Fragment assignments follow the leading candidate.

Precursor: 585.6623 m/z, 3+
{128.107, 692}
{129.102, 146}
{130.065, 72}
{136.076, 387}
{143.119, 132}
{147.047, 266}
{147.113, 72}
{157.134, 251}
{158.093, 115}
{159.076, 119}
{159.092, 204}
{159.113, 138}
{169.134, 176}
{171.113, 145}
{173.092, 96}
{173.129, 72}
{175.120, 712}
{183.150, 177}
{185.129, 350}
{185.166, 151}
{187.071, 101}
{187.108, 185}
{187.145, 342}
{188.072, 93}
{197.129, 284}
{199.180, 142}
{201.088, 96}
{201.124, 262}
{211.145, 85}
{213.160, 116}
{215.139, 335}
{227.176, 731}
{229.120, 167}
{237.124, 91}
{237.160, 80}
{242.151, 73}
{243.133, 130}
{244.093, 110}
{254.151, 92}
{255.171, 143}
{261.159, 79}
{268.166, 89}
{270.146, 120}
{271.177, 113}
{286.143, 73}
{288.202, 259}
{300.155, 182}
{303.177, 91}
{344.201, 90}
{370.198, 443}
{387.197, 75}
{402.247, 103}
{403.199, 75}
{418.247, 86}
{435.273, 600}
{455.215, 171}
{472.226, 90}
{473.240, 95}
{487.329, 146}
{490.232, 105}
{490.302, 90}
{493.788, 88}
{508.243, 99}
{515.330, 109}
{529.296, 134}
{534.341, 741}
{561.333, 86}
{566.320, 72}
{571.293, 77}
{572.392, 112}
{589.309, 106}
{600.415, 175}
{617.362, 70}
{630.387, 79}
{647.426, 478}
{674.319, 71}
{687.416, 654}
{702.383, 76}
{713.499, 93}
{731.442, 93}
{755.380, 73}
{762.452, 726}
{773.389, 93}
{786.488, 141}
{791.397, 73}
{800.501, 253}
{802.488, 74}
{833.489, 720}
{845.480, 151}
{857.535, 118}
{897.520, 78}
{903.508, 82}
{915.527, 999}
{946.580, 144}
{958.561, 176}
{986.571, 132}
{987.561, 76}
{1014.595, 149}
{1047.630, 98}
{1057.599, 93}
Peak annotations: 175.120 is y1 +R | 288.202 is y2 +L | 435.273 is y3 +F | 534.341 is y4 +V | 647.426 is y5 +L | 762.452 is y6 +D | 833.489 is y7 +A | 946.580 is y8 +L | 1047.630 is y9 +T | 187.108 is b2 +VS | 508.243 is b5 +TYG | 158.093 is y1-NH3 | 271.177 is y2-NH3 | 418.247 is y3-NH3 | 566.320 is y10-NH3 2+ | 270.146 is b3-H2O | 490.232 is b5-H2O | 589.309 is b6-H2O | 791.397 is b8-H2O | 159.113 is a2 | 300.155 is LAD internal | 136.076 is immonium Y
Proposed sequence: VSTYGVTTLADLVFLR (secure, 99%)
Modifications: none; Theoretical neutral mass: 1753.9614 Da; Error: +2.1 ppm; Matched intensity: 33%; Bond coverage: 11 of 15; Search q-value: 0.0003; Protein's organism: Frankia alni; Residues whose order the peaks leave open: V1-S2, T3-G5, V6-T7

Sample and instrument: The specimen is from Frankia alni ACN14a. Conditions of this sample: strain: ACN14a. Enzymatic digestion was performed using trypsin. Measured on Q Exactive.